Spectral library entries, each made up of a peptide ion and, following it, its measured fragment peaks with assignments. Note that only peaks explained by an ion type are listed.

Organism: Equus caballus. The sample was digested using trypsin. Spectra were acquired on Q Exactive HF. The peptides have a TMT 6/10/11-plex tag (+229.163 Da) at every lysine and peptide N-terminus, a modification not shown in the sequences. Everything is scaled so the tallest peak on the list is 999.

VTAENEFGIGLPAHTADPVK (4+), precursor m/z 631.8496
110.072	384	H immonium
120.081	874	F immonium
141.102	34	internal PA-CO
143.118	110	internal GI-CO
169.097	31	internal PA
171.112	42	internal GI
209.103	31	internal AH
226.082	89	internal EN-H2O
228.134	101	internal GIG
230.170	368	cleaved tag
239.113	72	internal HT
244.092	80	internal EN
268.165	28	internal GLP
301.244	48	a1
306.155	77	internal PAH
329.238	119	b1
375.202	27	internal FGIG
376.275	450	y1
407.202	39	internal PAHT
412.275	24	b2-H2O
425.177	86	internal HTAD
430.286	147	b2
473.329	46	a3
475.344	63	y2
478.241	34	internal PAHTA
489.782	111	y7-H2O++
498.787	121	y7++
501.323	256	b3
572.396	999	y3
573.827	103	y9-H2O++
582.832	168	y9++
593.268	138	internal PAHTAD
658.879	32	y11-H2O++
667.885	63	y11++
687.423	112	y4
716.414	35	a5
744.408	372	b5
752.937	31	y13++
753.438	39	y13++ iso1
758.461	140	y5
845.456	126	a6
855.438	35	b6-H2O
856.428	36	b6-NH3
859.509	192	y6
873.451	479	b6
996.568	56	y7
1020.518	49	b7
1060.516	44	b8-NH3
1067.608	33	y8
1077.541	204	b8
1164.656	72	y9
How sure: near certain, 99%